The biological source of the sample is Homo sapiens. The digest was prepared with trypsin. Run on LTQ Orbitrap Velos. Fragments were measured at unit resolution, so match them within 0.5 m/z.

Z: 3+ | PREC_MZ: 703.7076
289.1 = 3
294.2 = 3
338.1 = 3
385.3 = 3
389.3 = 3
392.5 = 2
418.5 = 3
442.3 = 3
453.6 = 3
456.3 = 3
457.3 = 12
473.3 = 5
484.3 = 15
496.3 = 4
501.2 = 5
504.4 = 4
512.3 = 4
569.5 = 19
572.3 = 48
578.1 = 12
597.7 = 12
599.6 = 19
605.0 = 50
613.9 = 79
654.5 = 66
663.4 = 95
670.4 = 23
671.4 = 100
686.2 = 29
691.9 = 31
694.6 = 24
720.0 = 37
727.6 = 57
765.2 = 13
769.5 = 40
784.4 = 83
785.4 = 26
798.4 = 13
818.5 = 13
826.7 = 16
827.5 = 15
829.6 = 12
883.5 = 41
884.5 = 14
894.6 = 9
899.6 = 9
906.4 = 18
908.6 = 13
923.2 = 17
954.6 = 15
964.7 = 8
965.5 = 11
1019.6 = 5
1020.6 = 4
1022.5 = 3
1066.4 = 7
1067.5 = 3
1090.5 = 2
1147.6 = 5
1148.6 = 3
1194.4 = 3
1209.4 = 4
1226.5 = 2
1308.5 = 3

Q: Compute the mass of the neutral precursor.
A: 2108.101 Da, the result of (m/z minus 1.00728) times 3.

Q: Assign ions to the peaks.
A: y2 (294.2) | y3 (457.3) | y4 (572.3) | y5 (671.4) | y6 (784.4) | y7 (883.5) | y7++ (442.3) | y8 (954.6) | y12++ (686.2) | b9++ (456.3) | b11++ (578.1) | b12 (1226.5) | b12++ (613.9) | b13++ (663.4) | b14++ (720.0) | b15++ (769.5) | b17++ (908.6) | b11-H2O++ (569.5) | b12-H2O++ (605.0) | b13-H2O++ (654.5) | b17-H2O++ (899.6) | a3 (289.1) | y6 isotope (785.4) | y7 isotope (884.5)

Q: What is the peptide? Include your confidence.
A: {"QSTTHLADGPFAVLVDYIR[Label:13C(6)]": 0.99}